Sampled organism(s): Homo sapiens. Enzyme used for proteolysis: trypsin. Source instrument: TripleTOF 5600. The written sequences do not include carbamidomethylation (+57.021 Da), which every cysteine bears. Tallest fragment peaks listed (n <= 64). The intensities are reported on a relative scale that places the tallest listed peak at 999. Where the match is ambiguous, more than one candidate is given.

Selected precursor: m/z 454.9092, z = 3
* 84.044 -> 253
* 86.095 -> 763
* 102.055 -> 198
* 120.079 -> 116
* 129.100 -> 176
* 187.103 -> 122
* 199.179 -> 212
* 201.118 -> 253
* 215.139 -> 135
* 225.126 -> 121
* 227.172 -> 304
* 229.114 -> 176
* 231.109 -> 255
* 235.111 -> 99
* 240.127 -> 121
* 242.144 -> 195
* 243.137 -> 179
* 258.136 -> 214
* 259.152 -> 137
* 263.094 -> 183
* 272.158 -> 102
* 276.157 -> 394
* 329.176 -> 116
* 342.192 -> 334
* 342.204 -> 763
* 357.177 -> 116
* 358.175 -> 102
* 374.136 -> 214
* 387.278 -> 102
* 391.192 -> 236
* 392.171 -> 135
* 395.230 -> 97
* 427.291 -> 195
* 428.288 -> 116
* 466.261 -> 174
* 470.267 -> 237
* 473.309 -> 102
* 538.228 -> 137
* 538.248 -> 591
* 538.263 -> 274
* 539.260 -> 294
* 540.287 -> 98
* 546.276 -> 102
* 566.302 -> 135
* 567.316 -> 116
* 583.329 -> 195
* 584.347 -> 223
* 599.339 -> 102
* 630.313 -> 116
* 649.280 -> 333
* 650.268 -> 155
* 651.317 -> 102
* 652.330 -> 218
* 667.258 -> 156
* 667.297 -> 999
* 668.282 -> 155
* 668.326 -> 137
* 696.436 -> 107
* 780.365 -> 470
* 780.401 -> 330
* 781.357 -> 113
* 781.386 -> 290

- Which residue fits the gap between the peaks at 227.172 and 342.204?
  Difference 115.032, in line with aspartate (D) (residue mass 115.027).

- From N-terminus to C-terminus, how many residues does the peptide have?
  Number of residues: 11.

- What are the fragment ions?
  m/z 84.044: immonium E-H2O
m/z 86.095: immonium L/I
m/z 102.055: immonium E
m/z 120.079: immonium F
m/z 199.179: a2
m/z 227.172: b2
m/z 276.157: y2
m/z 342.204: b3
m/z 357.177: DLQ internal
m/z 538.248: y4
m/z 649.280: y5-H2O
m/z 650.268: y5-NH3
m/z 667.297: y5
m/z 696.436: b6
m/z 780.365: y6

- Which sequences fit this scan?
    ILDLQLEFDEK, high, 99%